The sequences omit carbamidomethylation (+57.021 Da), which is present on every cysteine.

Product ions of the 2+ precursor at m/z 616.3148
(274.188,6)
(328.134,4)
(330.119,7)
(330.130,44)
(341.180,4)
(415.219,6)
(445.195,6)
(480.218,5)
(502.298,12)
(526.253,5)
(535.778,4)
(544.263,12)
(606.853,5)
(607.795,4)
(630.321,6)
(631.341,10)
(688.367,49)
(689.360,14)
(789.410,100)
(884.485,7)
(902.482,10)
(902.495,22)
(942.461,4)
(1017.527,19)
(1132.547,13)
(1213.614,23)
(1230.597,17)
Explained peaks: {"y2": 274.19, "y4": 502.30, "y5": 631.34, "y6": 688.37, "y7": 789.41, "y8": 902.50, "y9": 1017.53, "y10": 1132.55, "b3": 330.13, "b5": 544.26, "y8-H2O": 884.49, "b5-H2O": 526.25, "prec-NH3(2+)": 607.80, "int. DDLT": 445.20}
Plausible peptides: {"VDDLTGEVEVR": 0.99}
PTMs: none | Molecular formula: C51H86N14O21 | Error: +4.7 ppm | Order not fixed by the main ion series: V8-E9, V10-R11

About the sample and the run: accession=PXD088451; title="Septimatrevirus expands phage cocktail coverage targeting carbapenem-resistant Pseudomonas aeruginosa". Digestion of the proteins employed trypsin. Mass spectrometer used: timsTOF HT.